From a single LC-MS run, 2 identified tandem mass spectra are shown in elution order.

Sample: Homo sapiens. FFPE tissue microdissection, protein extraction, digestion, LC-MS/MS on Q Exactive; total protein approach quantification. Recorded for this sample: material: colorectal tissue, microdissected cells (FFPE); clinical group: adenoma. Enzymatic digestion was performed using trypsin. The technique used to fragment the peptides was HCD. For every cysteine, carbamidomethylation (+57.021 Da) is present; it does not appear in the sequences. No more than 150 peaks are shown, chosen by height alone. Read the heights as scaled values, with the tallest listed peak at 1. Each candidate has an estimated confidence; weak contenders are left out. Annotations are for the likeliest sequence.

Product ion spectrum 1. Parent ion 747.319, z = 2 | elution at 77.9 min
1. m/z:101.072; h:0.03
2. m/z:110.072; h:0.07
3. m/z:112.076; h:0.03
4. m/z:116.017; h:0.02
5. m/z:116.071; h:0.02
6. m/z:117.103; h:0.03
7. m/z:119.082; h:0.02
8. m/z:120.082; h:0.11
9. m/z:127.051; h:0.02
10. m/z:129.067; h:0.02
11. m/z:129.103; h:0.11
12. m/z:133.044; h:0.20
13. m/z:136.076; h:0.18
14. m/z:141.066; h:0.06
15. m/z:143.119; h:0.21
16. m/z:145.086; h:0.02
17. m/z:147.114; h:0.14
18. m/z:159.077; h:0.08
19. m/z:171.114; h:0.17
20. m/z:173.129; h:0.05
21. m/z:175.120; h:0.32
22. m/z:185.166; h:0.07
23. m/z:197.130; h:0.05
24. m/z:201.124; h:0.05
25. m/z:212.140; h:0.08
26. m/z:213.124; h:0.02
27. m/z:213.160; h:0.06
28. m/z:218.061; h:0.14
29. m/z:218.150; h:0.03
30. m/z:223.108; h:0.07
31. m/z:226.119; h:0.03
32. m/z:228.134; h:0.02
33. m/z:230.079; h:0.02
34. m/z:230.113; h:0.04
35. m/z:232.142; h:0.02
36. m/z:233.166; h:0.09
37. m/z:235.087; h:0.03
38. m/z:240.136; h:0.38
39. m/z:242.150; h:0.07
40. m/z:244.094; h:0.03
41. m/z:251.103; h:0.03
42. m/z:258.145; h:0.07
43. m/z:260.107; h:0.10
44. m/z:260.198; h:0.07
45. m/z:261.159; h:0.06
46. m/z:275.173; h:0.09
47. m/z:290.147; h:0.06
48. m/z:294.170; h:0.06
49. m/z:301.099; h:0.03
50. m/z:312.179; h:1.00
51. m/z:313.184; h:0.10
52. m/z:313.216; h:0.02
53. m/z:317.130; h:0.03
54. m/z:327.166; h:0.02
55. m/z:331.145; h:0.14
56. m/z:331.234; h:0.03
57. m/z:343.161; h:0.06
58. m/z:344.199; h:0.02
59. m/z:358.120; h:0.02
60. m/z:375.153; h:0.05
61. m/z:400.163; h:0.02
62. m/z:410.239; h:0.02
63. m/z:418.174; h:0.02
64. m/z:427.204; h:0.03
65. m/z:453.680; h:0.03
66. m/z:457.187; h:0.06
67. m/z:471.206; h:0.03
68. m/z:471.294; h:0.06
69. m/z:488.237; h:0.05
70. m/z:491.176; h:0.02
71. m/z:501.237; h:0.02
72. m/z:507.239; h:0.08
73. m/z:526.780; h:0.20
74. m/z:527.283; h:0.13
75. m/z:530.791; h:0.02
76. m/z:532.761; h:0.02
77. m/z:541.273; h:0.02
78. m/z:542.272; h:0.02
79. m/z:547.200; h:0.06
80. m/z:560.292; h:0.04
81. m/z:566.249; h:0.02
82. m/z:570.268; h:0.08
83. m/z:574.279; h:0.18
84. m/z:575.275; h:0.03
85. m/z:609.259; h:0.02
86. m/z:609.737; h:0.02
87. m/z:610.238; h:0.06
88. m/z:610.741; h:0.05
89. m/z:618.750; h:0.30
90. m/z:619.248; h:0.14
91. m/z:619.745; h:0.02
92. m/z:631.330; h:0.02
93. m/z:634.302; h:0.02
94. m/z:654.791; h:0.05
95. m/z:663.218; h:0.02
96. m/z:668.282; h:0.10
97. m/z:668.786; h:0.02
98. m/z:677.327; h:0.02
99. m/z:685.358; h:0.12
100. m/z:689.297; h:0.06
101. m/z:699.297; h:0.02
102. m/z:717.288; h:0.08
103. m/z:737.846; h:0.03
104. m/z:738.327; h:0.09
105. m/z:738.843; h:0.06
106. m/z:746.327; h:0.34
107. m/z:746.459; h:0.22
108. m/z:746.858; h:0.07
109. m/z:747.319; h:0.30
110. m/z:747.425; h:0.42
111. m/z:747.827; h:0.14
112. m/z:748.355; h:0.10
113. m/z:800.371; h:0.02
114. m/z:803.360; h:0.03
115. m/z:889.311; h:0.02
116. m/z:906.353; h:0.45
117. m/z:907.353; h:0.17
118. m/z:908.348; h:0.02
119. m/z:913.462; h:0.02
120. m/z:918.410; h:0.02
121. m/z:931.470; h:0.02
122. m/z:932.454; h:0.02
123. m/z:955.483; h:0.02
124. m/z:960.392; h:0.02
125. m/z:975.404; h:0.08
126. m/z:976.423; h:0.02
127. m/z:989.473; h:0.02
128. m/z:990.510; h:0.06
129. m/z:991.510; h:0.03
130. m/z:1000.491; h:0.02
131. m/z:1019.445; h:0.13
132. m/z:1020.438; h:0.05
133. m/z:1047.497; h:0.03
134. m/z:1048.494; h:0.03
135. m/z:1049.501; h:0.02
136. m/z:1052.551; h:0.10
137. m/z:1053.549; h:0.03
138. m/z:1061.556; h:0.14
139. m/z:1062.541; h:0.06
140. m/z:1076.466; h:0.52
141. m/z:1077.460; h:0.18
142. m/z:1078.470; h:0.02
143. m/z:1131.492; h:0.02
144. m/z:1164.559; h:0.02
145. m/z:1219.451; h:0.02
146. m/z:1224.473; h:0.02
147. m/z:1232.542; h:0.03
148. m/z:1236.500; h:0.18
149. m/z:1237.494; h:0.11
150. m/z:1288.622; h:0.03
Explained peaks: 175.120 is y1, 312.179 is y2, 427.204 is y3, 574.279 is y4, 689.297 is y5, 906.353 is y7, 453.680 is y7++, 1019.445 is y8, 1076.466 is y9, 1236.500 is y10, 618.750 is y10++, 668.282 is y11++, 159.077 is b2, 258.145 is b3, 418.174 is b4, 294.170 is y2-H2O, 889.311 is y7-NH3, 1219.451 is y10-NH3, 609.737 is y10-H2O++, 610.238 is y10-NH3++, 141.066 is b2-H2O, 240.136 is b3-H2O, 400.163 is b4-H2O, 457.187 is b5-H2O, 570.268 is b6-H2O, 738.327 is prec-H2O++, 747.319 is prec++, 143.119 is internal-GL-CO, 171.114 is internal-GL, 173.129 is internal-TV-CO, 201.124 is internal-TV, 218.061 is internal-CG, 260.107 is internal-VC, 317.130 is internal-VCG, 331.145 is internal-CGL, 491.176 is internal-CGLC, 110.072 is imm. H, 120.082 is imm. F, 133.044 is imm. C(cam), 313.184 is y2 isotope, 610.741 is y10-NH3++ isotope, 619.248 is y10++ isotope, 619.745 is y10++ 2nd isotope, 668.786 is y11++ isotope, 747.827 is prec++ isotope, 907.353 is y7 isotope, 908.348 is y7 2nd isotope, 1077.460 is y9 isotope, 1078.470 is y9 2nd isotope, 1237.494 is y10 isotope
Candidate peptides:
1. GTVCGLCGN(+0.98)FDHR | firm
Chemical formula: C60H92N20O21S2; Monoisotopic mass: 1492.6187 Da; From protein: Mucin-2 (MUC2, Q02817); Observed mass: 1492.623 Da

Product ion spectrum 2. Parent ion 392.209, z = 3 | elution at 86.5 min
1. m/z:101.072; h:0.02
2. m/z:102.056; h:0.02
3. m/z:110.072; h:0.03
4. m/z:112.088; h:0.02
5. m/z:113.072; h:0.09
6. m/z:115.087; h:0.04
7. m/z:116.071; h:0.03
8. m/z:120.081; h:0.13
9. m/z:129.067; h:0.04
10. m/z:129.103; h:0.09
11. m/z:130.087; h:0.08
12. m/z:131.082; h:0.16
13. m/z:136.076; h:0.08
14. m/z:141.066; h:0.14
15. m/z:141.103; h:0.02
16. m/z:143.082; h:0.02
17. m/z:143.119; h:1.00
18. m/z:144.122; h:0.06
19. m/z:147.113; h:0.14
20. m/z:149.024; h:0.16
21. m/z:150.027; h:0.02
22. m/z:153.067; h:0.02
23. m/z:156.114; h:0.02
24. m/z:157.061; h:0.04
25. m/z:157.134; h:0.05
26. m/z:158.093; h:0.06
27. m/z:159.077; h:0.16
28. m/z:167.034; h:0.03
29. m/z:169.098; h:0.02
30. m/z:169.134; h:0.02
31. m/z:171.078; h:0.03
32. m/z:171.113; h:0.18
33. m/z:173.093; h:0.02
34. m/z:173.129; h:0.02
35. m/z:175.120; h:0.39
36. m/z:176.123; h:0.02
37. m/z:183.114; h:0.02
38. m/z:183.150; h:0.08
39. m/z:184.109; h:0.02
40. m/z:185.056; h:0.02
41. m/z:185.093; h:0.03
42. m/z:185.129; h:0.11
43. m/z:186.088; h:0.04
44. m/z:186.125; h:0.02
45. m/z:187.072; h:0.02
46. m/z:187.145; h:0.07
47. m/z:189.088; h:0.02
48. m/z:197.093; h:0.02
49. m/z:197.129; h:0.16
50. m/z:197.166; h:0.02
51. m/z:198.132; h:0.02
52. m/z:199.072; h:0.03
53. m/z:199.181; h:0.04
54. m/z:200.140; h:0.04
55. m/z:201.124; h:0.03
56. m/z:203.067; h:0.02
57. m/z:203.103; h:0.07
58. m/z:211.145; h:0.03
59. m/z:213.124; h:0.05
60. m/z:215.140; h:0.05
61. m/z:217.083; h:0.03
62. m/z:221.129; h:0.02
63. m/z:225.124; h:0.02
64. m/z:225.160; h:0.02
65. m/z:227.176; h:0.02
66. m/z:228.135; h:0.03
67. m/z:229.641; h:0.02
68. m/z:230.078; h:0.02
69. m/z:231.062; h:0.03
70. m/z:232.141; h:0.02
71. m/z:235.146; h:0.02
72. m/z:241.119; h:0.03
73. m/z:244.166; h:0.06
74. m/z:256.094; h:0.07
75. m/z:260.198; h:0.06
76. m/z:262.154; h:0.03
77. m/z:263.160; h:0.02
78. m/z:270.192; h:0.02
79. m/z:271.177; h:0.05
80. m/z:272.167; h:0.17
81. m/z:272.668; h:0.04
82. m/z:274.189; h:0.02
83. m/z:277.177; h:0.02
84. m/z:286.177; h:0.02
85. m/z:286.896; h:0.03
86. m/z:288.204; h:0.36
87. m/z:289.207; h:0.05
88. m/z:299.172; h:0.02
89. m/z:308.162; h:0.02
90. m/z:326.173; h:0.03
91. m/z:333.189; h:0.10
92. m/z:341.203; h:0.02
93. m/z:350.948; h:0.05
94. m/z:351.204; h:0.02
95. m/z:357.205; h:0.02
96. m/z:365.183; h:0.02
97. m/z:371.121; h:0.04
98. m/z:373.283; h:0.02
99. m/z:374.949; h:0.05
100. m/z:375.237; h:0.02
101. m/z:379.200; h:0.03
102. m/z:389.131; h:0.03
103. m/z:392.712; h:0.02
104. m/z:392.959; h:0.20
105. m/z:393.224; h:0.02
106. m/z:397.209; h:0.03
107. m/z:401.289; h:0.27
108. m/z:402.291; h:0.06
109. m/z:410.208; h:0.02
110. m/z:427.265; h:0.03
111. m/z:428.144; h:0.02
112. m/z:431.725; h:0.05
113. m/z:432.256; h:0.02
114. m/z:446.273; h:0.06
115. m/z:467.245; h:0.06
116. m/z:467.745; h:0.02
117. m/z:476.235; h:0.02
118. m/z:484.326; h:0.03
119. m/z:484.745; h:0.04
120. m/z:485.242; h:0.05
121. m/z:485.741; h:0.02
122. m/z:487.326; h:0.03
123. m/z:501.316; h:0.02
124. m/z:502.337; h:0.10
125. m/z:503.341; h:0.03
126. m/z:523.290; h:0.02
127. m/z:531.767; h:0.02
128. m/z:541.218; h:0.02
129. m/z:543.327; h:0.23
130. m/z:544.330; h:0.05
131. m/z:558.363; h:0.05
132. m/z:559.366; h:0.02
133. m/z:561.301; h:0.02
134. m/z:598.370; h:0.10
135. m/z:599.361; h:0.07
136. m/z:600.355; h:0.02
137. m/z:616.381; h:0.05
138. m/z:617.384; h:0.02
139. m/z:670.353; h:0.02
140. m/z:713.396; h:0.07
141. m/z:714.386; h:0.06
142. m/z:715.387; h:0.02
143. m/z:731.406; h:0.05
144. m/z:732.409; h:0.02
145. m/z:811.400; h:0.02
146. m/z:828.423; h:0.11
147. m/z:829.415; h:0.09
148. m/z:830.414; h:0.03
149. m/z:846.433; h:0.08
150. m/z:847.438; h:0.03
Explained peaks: 175.120 is y1, 288.204 is y2, 401.289 is y3, 502.337 is y4, 616.381 is y5, 731.406 is y6, 846.433 is y7, 171.113 is b2, 228.135 is b3, 158.093 is y1-NH3, 270.192 is y2-H2O, 271.177 is y2-NH3, 484.326 is y4-H2O, 598.370 is y5-H2O, 713.396 is y6-H2O, 714.386 is y6-NH3, 357.205 is y6-H2O++, 828.423 is y7-H2O, 829.415 is y7-NH3, 143.119 is a2, 200.140 is a3, 131.082 is internal-GT-CO, 141.066 is internal-GT-H2O, 159.077 is internal-GT, 187.145 is internal-TL-CO, 189.088 is internal-TD-CO, 197.129 is internal-TL-H2O, 199.072 is internal-TD-H2O, 199.181 is internal-LI-CO, 203.067 is internal-DD-CO, 215.140 is internal-TL, 217.083 is internal-TD, 227.176 is internal-LI, 230.078 is internal-DN, 231.062 is internal-DD, 389.131 is internal-GTDD, 112.088 is imm. R-NH3, 144.122 is a2 isotope, 176.123 is y1 isotope, 198.132 is internal-TL-H2O isotope, 289.207 is y2 isotope, 402.291 is y3 isotope, 503.341 is y4 isotope, 617.384 is y5 isotope, 715.387 is y6-NH3 isotope, 732.409 is y6 isotope, 830.414 is y7-NH3 isotope, 847.438 is y7 isotope
Candidate peptides:
1. GLGTDDNTLIR | firm
Chemical formula: C48H83N15O19; Monoisotopic mass: 1173.5990 Da; From protein: Annexin A4 (ANXA4, P09525); Observed mass: 1173.605 Da